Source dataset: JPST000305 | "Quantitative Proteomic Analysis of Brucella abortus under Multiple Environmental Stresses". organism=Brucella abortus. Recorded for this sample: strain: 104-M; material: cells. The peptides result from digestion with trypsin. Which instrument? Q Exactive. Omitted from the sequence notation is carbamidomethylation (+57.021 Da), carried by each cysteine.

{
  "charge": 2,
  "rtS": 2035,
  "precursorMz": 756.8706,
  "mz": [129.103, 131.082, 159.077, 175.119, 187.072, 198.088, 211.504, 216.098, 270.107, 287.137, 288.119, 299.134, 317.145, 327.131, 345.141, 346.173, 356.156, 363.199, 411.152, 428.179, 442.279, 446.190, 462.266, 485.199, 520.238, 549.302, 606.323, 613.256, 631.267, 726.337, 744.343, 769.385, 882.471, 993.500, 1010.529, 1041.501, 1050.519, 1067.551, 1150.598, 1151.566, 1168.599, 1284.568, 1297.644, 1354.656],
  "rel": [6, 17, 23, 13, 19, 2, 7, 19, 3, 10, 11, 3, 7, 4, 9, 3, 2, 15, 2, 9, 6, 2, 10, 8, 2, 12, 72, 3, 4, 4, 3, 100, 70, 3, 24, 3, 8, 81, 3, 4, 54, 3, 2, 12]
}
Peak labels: 131.082 a2; 159.077 b2; 175.119 y1; 187.072 GE internal; 198.088 b3-H2O; 216.098 b3; 270.107 GET-H2O internal; 287.137 TGQ internal; 288.119 GET internal; 317.145 a4; 327.131 b4-H2O; 345.141 b4; 346.173 y3-NH3; 363.199 y3; 428.179 b5-H2O; 446.190 b5; 462.266 y4; 485.199 b6-H2O; 549.302 y5; 606.323 y6; 613.256 b7-H2O; 631.267 b7; 726.337 b8-H2O; 769.385 y7; 882.471 y8; 993.500 y9-NH3; 1010.529 y9; 1050.519 y10-NH3; 1067.551 y10; 1151.566 y11-NH3; 1168.599 y11; 1297.644 y12; 1354.656 y13
Top hit: SAGETGQLYGSVSTR
How sure: firm
Mods: none
Bonds covered: 12 of 14
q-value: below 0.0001
Organism: Brucella abortus
Order not shown by the fragments: S1-A2, S13-T14